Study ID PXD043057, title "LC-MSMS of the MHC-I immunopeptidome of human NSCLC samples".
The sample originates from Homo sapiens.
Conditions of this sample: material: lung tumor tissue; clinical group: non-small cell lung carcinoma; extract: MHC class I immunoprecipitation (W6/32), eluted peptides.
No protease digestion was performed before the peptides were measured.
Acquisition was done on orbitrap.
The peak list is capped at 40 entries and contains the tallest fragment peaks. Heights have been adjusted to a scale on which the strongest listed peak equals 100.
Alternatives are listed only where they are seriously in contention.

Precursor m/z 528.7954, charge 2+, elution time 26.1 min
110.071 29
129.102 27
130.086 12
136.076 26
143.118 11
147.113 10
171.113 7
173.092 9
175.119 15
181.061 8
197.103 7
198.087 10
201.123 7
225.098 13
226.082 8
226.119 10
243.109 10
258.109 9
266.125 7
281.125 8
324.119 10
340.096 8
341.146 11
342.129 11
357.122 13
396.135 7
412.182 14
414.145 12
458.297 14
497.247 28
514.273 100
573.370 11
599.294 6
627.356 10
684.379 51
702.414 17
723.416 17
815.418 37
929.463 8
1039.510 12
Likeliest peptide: VAYHQPTLK
Posterior probability: 99%
Mods: none; Formula: C49H77N13O13; Mass error: -0.1 ppm; Explained intensity: 25%; Backbone bonds with an ion: 4 of 8; Source protein: Transient receptor potential cation channel subfamily V member 2 (TRPV2, Q9Y5S1); Location: 408-416; Organism: Homo sapiens; Precursor neutral mass: 1055.576 Da
Identified fragments:
110.071 29 Imm-H
129.102 27 y(1)-H2O+
130.086 12 y(1)-NH3+
136.076 26 Imm-Y
143.118 11 a(2)+
147.113 10 y(1)+
171.113 7 b(2)+
173.092 9 ?
175.119 15 ?
181.061 8 ?
197.103 7 ?
198.087 10 ?
201.123 7 ?
225.098 13 ?
226.082 8 ?
226.119 10 ?
243.109 10 ?
258.109 9 ?
266.125 7 ?
281.125 8 ?
324.119 10 ?
340.096 8 ?
341.146 11 ?
342.129 11 ?
357.122 13 ?
396.135 7 ?
412.182 14 ?
414.145 12 ?
458.297 14 y(4)+
497.247 28 ?
514.273 100 ?
573.370 11 ?
599.294 6 b(5)+
627.356 10 ?
684.379 51 ?
702.414 17 ?
723.416 17 y(6)+
815.418 37 ?
929.463 8 ?
1039.510 12 ?